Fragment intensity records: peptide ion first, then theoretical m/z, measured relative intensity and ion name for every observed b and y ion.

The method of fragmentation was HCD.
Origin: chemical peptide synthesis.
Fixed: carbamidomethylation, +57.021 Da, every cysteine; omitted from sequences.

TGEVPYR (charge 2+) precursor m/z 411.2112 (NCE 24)
159.076	30	b2
175.119	12	y1
288.119	48	b3
387.187	19	b4
435.235	100	y3
534.303	41	y4
663.346	32	y5
720.367	24	y6

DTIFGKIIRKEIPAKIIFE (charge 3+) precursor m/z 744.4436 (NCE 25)
148.060	99	y1
217.082	28	b2
295.129	95	y2
408.213	16	y3
477.234	10	b4
651.382	28	b11²⁺
672.406	30	y11²⁺
707.924	78	b12²⁺
785.490	16	y13²⁺
817.482	30	y7
856.017	33	b15²⁺
878.048	57	y15²⁺
912.559	72	b16²⁺
951.582	62	y16²⁺
969.101	100	b17²⁺

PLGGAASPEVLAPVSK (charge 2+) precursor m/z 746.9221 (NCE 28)
147.113	88	y1
211.144	73	b2
234.145	24	y2
268.166	36	b3
325.187	23	b4
396.224	35	b5
430.266	100	y4
467.261	44	b6
501.303	28	y5
554.293	41	b7
614.387	13	y6
780.389	10	b9
939.551	75	y9
1026.583	45	y10
1063.578	29	b12
1097.620	34	y11
1282.700	63	y14

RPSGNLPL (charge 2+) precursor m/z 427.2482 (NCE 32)
132.102	1	y1
229.155	100	y2
254.161	2	b2
256.632	1	b5²⁺
313.174	1	b6²⁺
341.193	1	b3
342.239	1	y3
361.701	1	b7²⁺
398.215	2	b4
512.258	58	b5
625.342	59	b6

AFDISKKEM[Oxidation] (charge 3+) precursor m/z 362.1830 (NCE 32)
166.053	53	y1
219.113	9	b2
295.096	7	y2
319.663	14	y5²⁺
376.205	14	y6²⁺
423.191	52	y3
433.718	22	y7²⁺
551.286	21	y4
638.318	100	y5
751.402	16	y6
866.429	10	y7

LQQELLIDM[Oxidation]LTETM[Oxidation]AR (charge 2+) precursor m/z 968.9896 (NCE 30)
175.119	16	y1
242.150	100	b2
246.156	18	y2
370.208	42	b3
393.191	13	y3
494.239	42	y4
499.251	70	b4
612.335	53	b5
623.282	24	y5
724.329	37	y6
725.419	26	b6
837.413	28	y7
984.449	35	y8
1099.476	87	y9
1212.560	70	y10
1325.644	37	y11
1438.728	15	y12
1567.771	13	y13

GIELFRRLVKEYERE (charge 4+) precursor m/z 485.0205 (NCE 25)
148.060	1	y1
171.113	5	b2
298.637	3	y4²⁺
300.155	1	b3
304.162	3	y2
363.159	1	y5²⁺
407.891	1	y9³⁺
427.206	1	y6²⁺
433.204	7	y3
436.759	1	b7²⁺
447.938	9	b11³⁺
493.301	6	b8²⁺
502.293	3	b12³⁺
508.948	1	y11³⁺
533.282	1	y8²⁺
542.835	1	b9²⁺
546.642	11	y12³⁺
589.656	100	y13³⁺
596.267	10	y4
606.882	14	b10²⁺
627.351	2	y14³⁺
671.404	3	b11²⁺
725.310	2	y5

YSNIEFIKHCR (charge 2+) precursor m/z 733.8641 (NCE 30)
175.119	16	y1
251.103	13	b2
335.150	25	y2
365.146	39	b3
472.209	73	y3
478.230	17	b4
495.253	14	y7²⁺
551.795	13	y8²⁺
600.303	65	y4
607.272	6	b5
608.816	39	y9²⁺
652.332	33	y10²⁺
713.388	36	y5
754.341	8	b6
860.456	74	y6
989.499	100	y7
1102.583	19	y8
1216.625	14	y9

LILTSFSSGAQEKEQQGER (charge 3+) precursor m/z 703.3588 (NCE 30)
175.119	5	y1
227.175	65	b2
340.259	9	b3
361.183	6	y3
441.307	4	b4
489.242	5	y4
566.273	2	y9²⁺
601.792	3	y10²⁺
617.300	8	y5
630.302	7	y11²⁺
673.818	18	y12²⁺
717.334	30	y13²⁺
746.343	9	y6
790.869	31	y14²⁺
834.385	54	y15²⁺
874.438	9	y7
874.447	9	b16²⁺
884.908	73	y16²⁺
941.451	100	y17²⁺
997.993	7	y18²⁺
1003.480	7	y8
1131.539	4	y9
1202.576	3	y10
1259.597	5	y11
1346.630	4	y12
1433.661	4	y13